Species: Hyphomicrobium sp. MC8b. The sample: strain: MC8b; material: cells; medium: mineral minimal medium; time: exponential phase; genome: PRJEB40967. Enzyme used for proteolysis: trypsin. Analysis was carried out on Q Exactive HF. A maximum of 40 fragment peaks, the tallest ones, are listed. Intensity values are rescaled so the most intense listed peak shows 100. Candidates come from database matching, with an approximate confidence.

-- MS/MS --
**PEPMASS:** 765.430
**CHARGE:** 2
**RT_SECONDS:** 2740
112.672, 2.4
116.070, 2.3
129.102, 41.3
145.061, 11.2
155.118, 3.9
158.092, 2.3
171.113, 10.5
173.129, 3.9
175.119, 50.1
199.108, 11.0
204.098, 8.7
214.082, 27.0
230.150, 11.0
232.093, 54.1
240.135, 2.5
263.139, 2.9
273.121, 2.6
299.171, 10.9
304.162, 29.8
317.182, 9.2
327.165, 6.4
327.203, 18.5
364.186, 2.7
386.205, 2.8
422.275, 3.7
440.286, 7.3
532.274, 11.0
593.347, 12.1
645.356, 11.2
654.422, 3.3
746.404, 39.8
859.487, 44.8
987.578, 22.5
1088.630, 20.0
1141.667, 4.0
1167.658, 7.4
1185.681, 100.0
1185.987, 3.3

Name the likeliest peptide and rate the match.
{"SGSLPTKLTIVEER": "99%"}

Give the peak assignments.
y10 1185.681
b3 232.093
y1 175.119
y7 859.487
y6 746.404
y2 304.162
b3-H2O 214.082
y8 987.578
y9 1088.630
int PTK 327.203
y10²⁺ 593.347
b2 145.061
y5 645.356
int TK 230.150
int PT 199.108
y4 532.274
int PT-CO 171.113
a3 204.098
int LPTK 440.286
b4-H2O 327.165
int PTKLTI 654.422
y1-NH3 158.092

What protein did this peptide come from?
Protein translocase subunit SecD (secD, N0B5R6, Hyphomicrobium denitrificans), residues 349 to 362.

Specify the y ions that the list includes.
y1, y2, y4, y5, y6, y7, y8, y9 and y10.